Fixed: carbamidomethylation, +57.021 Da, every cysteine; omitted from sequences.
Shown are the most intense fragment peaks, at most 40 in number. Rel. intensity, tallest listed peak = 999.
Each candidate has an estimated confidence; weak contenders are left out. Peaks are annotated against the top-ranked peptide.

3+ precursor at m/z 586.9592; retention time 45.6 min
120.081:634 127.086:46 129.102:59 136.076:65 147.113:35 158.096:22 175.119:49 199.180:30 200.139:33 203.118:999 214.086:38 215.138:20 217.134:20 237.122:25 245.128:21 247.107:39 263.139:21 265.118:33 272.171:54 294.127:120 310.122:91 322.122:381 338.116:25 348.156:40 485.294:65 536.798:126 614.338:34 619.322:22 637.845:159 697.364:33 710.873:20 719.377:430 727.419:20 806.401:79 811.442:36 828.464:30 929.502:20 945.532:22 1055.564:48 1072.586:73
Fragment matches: 120.081 (imm F) | 136.076 (imm Y) | 175.119 (y1) | 215.138 (int. TL) | 217.134 (int. PF-CO) | 237.122 (int. YT-CO) | 245.128 (int. PF) | 247.107 (int. YT-H2O) | 265.118 (int. YT) | 272.171 (y2) | 294.127 (a2) | 322.122 (b2) | 485.294 (y4) | 536.798 (y9^2+) | 614.338 (y5) | 637.845 (y11^2+) | 719.377 (y12^2+) | 727.419 (y6) | 811.442 (y7-NH3) | 828.464 (y7) | 1055.564 (y9-NH3) | 1072.586 (y9)
Plausible peptides:
  [Carbamyl]-FMYTTPFTLEGRPR [very high, 99%]
Mods: carbamylation on the N-terminus
Formula: C80H119N21O22S
Matched intensity: 60%
From protein: Dedicator of cytokinesis protein 8 (DOCK8, Q8NF50)
Taxon: Homo sapiens

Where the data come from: Material from Homo sapiens was analysed. Recorded for this sample: clinical group: histologically normal; time: adult; material: CD4+ T cells; extract: SDS-PAGE gel protein fractionation; method: gel fractionation, LTQ Orbitrap Velos; fraction: 38. Enzyme: trypsin. Acquired with HCD fragmentation.